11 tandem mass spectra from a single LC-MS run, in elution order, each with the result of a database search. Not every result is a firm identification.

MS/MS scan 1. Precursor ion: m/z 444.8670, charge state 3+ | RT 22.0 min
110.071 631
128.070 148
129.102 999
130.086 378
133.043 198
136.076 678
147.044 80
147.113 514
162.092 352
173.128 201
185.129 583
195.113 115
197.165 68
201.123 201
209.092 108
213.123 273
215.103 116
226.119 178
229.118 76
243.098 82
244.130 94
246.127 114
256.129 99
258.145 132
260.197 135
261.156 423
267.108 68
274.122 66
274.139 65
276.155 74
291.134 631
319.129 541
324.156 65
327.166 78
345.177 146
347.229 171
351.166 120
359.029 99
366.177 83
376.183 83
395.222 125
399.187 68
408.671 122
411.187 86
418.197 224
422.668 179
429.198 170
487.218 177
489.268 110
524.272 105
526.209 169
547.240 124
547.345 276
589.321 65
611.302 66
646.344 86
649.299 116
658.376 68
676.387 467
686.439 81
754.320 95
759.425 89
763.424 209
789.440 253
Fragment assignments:
mz,ion
110.071,H immonium
129.102,y1-H2O
130.086,y1-NH3
133.043,C(cam) immonium
136.076,Y immonium
147.113,y1
162.092,a1
244.130,y2-NH3
261.156,y2
291.134,a2
319.129,b2
366.177,internal VEH
376.183,y3
418.197,b3
422.668,b6++
489.268,y4
526.209,internal VEHC[+57.0215]
547.240,b4
649.299,y5
Peptide call: [+26.0157]-YEVEHC[+57.0215]LDNK
Estimated confidence: 90%
Calculated monoisotopic mass: 1331.5816 Da
Intensity explained: 51%
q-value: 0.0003

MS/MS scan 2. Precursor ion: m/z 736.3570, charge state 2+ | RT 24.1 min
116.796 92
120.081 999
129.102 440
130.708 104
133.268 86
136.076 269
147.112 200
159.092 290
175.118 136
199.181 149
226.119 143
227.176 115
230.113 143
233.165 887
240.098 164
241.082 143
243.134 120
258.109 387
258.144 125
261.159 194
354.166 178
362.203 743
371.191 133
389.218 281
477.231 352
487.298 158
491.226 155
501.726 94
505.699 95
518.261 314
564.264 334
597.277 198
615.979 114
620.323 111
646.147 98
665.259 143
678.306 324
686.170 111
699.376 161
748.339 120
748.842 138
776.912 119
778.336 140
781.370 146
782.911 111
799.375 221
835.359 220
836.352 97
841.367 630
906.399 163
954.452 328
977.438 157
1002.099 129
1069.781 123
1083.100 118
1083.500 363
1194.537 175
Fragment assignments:
mz,ion
120.081,F immonium
129.102,y1-H2O
136.076,Y immonium
147.112,y1
230.113,internal QE-CO
233.165,a2
240.098,internal QE-H2O
243.134,internal EI
258.109,internal QE
258.144,y2-NH3
261.159,b2
362.203,y3
371.191,internal LQE
389.218,b3
477.231,y4
518.261,b4
564.264,y5
597.277,y10-H2O++
678.306,y6
841.367,y7
954.452,y8
1083.500,y9
1194.537,y10-NH3
Peptide call: FLQEIYNSN[+0.9840]SQK
Estimated confidence: 98%
Calculated monoisotopic mass: 1470.6991 Da
Intensity explained: 63%
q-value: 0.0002

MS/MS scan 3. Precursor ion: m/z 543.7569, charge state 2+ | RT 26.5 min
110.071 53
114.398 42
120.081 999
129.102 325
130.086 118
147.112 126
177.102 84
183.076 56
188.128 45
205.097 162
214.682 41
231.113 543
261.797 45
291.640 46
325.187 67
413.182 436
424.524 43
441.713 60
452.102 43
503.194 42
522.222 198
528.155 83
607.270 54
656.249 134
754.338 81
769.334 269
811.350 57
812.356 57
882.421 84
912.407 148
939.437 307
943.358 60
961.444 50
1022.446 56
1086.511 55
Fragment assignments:
mz,ion
120.081,F immonium
129.102,y1-H2O
130.086,y1-NH3
147.112,y1
177.102,a2
205.097,b2
441.713,y8++
656.249,y6
754.338,b7
769.334,y7
811.350,b8
812.356,b8 13C
882.421,y8
939.437,y9
1086.511,precursor
Peptide call: FGLLGEDGEK plus a sodium ion in place of a proton (+21.982 Da), site not determined
Estimated confidence: 90%

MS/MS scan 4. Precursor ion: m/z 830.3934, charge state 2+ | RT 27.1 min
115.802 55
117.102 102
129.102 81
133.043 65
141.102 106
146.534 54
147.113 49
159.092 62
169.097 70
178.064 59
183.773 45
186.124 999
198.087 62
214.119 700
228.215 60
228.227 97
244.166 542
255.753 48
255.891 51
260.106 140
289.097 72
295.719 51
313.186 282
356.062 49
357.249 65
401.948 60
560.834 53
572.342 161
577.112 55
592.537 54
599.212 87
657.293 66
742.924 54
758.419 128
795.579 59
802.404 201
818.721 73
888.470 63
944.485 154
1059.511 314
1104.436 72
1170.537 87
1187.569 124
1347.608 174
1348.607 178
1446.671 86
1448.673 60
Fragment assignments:
mz,ion
129.102,y1-H2O
133.043,C(cam) immonium
147.113,y1
159.092,W immonium
186.124,a2
214.119,b2
244.166,y2
260.106,internal VC[+57.0215]
289.097,internal C[+57.0215]Q
313.186,b3
357.249,y3
572.342,y5
758.419,y6
944.485,y8
1059.511,y9
1170.537,y10-NH3
1187.569,y10
1347.608,y11
1348.607,y11 13C
1446.671,y12
Peptide call: NVVC[+57.0215]QN[+0.9840]GEWSQLPK
Estimated confidence: 99%
Calculated monoisotopic mass: 1658.7723 Da
Intensity explained: 71%
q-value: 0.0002

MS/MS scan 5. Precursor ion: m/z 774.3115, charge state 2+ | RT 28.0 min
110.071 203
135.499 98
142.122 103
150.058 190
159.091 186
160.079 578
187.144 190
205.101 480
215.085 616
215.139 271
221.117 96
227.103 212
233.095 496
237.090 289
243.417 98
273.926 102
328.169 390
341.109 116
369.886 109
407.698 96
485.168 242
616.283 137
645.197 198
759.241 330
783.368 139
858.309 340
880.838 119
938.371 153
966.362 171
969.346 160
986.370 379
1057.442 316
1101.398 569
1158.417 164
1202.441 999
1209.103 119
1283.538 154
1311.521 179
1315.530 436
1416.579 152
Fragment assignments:
mz,ion
150.058,y1
187.144,internal TI-CO
205.101,a2
215.085,b2-H2O
215.139,internal TI
233.095,b2
237.090,y2
328.169,b3-H2O
485.168,y4
645.197,y5
759.241,y6
858.309,y7
969.346,y8-NH3
986.370,y8
1101.398,y9
1202.441,y10
1283.538,a11
1311.521,b11
1315.530,y11
1416.579,y12
Peptide call: MTITDQVNC[+57.0215]PESM + a sodium ion in place of a proton (+21.982 Da) (site open)
Estimated confidence: 90%

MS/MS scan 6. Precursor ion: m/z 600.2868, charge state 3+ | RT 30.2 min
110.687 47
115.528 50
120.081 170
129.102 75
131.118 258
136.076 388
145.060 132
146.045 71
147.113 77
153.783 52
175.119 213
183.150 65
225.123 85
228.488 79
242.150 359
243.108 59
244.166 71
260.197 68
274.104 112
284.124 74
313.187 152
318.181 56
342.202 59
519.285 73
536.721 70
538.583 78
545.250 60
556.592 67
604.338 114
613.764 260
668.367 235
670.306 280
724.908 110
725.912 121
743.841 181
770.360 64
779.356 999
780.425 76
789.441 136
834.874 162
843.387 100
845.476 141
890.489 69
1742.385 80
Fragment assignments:
mz,ion
120.081,F immonium
175.119,y1
225.123,b2-NH3
242.150,b2
243.108,internal GQG
313.187,b3
318.181,internal FLG
613.764,y12++
670.306,y13++
743.841,y14++
770.360,y15-H2O++
779.356,y15++
834.874,y16-NH3++
843.387,y16++
Peptide call: LQAFLGVPGEGQGC[+57.0215]TSR plus a sodium ion in place of a proton (+21.982 Da), site not determined
Estimated confidence: 40%
Alternative assignments: another sequence or form, 60%

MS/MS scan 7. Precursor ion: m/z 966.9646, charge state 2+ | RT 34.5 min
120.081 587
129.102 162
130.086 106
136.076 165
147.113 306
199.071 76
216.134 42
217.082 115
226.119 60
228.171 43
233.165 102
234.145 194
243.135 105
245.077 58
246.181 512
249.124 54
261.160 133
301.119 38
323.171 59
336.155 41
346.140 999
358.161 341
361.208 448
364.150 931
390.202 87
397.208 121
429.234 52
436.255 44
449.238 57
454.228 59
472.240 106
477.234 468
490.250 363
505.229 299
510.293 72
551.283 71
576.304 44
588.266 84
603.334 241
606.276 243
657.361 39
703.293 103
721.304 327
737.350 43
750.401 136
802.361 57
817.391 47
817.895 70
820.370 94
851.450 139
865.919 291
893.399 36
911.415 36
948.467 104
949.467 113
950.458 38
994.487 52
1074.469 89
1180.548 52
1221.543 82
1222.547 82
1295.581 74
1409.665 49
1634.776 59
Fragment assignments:
mz,ion
120.081,F immonium
129.102,y1-H2O
130.086,y1-NH3
136.076,Y immonium
147.113,y1
216.134,y2-H2O
234.145,y2
323.171,internal PPQ
397.208,b4
436.255,internal PPQL
454.228,internal PQLD
510.293,y4
551.283,internal PPQLD
657.361,y5
817.391,y14++
817.895,y14++ 13C
865.919,y15++
994.487,y8
1180.548,y10
1295.581,y11
Peptide call: TTPPQLDADSSYFLYSK
Estimated confidence: 99%
Calculated monoisotopic mass: 1931.9153 Da
Intensity explained: 25%
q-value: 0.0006
Termini: one end was not made by the enzyme

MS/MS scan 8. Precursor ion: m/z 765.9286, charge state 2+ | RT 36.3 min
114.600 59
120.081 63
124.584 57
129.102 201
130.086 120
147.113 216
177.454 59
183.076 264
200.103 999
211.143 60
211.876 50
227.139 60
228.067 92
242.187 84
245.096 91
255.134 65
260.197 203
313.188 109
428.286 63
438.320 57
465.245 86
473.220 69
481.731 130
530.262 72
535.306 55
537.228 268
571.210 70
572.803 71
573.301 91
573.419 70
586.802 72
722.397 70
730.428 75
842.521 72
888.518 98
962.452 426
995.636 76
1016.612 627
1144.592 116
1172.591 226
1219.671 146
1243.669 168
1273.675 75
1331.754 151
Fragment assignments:
mz,ion
129.102,y1-H2O
130.086,y1-NH3
147.113,y1
183.076,b2-NH3
200.103,b2
211.143,internal PL
242.187,y2-H2O
260.197,y2
313.188,b3
537.228,b5
962.452,b9
1144.592,a11
1172.591,b11
1331.754,y12
Peptide call: AQLSDPTLNPLVLK and a sodium ion in place of a proton (+21.982 Da), position not fixed by the fragments
Estimated confidence: 90%

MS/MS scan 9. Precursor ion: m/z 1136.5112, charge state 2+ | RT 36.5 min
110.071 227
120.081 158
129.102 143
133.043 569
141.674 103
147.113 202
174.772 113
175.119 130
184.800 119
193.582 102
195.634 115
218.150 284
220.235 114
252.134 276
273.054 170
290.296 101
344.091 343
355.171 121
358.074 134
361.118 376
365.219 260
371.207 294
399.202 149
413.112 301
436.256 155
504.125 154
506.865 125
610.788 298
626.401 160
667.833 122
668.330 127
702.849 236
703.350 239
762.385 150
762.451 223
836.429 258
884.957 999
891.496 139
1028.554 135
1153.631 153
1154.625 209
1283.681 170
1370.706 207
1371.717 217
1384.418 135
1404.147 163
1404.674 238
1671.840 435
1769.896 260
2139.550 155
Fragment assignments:
mz,ion
110.071,H immonium
120.081,F immonium
129.102,y1-H2O
133.043,C(cam) immonium
147.113,y1
218.150,y2
252.134,internal PPG
273.054,b2
344.091,b3
361.118,internal EAC[+57.0215]
365.219,y3
399.202,internal PPGF
436.256,y4
504.125,b4
762.451,y8
836.429,y17++
884.957,y18++
891.496,y9
1028.554,y10
1283.681,y13
1370.706,y14
1371.717,y14 13C
1671.840,y17
Peptide call: C[+39.9949]EAC[+57.0215]PPGFSGPTHEGVGLAFAK
Estimated confidence: 75%
Alternative assignments: another sequence or form, 25%

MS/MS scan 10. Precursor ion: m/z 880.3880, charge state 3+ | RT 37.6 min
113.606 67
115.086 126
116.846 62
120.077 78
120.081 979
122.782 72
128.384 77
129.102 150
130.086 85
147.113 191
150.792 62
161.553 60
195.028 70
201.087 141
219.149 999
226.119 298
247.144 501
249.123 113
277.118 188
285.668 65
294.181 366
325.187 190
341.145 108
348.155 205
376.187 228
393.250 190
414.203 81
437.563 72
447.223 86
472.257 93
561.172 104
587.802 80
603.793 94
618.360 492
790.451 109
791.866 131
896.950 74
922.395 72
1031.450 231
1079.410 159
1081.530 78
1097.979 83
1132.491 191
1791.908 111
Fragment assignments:
mz,ion
120.081,F immonium
129.102,y1-H2O
130.086,y1-NH3
147.113,y1
201.087,internal EA
219.149,a2
226.119,internal PQ
247.144,b2
249.123,internal FE-CO
277.118,internal FE
294.181,y2
325.187,internal PQV
348.155,internal FEA
376.187,b3
393.250,y3
447.223,b4
472.257,internal PQVF
618.360,y5
790.451,y7
791.866,y16++
922.395,y18-NH3++
1031.450,y20++
1132.491,y22++
Peptide call: VFEAMNSYDLGC[+57.0215]GPGGGDTAPQVFK, carrying a sodium ion in place of a proton (+21.982 Da) at an undetermined site
Estimated confidence: 40%
Alternative assignments: another sequence or form, 60%

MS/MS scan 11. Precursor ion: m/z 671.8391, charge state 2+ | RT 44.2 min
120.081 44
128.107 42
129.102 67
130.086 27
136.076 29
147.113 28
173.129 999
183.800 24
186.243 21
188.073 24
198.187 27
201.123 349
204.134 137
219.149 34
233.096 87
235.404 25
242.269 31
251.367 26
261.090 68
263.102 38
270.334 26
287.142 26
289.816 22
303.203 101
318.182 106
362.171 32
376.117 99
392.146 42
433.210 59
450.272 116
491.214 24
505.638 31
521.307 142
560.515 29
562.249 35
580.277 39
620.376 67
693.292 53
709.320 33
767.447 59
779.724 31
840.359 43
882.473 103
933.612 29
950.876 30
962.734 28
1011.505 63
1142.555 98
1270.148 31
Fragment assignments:
mz,ion
120.081,F immonium
129.102,y1-H2O
130.086,y1-NH3
147.113,y1
173.129,a2
201.123,b2
204.134,y2
233.096,internal ME-CO
261.090,internal ME
263.102,internal N[+0.9840]F
303.203,y3
318.182,internal FVA
362.171,internal N[+0.9840]FV
376.117,internal MEN[+0.9840]
392.146,internal EN[+0.9840]F
433.210,internal N[+0.9840]FVA
450.272,y4
491.214,internal EN[+0.9840]FV
521.307,y5
620.376,y6
767.447,y7
882.473,y8
1011.505,y9
1142.555,y10
Peptide call: TVMEN[+0.9840]FVAFVGK
Estimated confidence: 99%
Calculated monoisotopic mass: 1341.6639 Da
Intensity explained: 79%
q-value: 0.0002

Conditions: Enzyme: trypsin. Spectra were acquired on Q Exactive.